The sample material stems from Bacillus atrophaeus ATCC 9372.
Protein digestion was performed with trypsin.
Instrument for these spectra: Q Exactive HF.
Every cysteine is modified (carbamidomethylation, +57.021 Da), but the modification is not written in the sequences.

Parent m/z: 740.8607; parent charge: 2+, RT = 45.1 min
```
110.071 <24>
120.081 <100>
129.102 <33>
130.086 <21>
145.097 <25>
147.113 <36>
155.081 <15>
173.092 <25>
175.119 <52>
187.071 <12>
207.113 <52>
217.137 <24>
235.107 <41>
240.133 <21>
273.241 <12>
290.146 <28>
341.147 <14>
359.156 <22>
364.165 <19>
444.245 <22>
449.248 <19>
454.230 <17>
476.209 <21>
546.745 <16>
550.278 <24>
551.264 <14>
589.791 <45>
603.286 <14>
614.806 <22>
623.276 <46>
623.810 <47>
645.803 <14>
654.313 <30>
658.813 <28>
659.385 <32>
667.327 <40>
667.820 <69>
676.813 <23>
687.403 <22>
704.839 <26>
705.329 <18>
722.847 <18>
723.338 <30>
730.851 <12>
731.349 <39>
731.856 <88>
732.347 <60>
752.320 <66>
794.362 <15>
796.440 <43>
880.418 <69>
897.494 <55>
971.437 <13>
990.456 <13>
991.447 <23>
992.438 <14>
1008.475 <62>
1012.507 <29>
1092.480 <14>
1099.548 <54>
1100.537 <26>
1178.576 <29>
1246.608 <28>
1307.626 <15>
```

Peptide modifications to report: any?
The answer is no.

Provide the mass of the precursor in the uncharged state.
1479.707 Da, where the mass equals 2 times (m/z − 1.00728).

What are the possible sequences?
FSFSDTHNRLEK, 0.99

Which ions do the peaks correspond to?
147.113 (y1+), 659.385 (y5+), 796.440 (y6+), 897.494 (y7+), 449.248 (y7++), 1012.507 (y8+), 1099.548 (y9+), 550.278 (y9++), 1246.608 (y10+), 623.810 (y10++), 667.327 (y11++), 235.107 (b2+), 1092.480 (b9+), 546.745 (b9++), 603.286 (b10++), 129.102 (y1-H2O+), 130.086 (y1-NH3+), 614.806 (y10-H2O++), 364.165 (b3-H2O+), 207.113 (a2+), 731.856 (precursor-H2O++), 732.347 (precursor-NH3++), 110.071 (H immonium), 120.081 (F immonium)
Probable second peptide in the scan: ATEGLQKEFGEDR (2+), giving 173.092 (b2+), 175.119 (y1+), 290.146 (y2+), 359.156 (b4+), 476.209 (y4+), 623.276 (y5+), 752.320 (y6+), 880.418 (y7+), 1008.475 (y8+), 1178.576 (y10+), 1307.626 (y11+)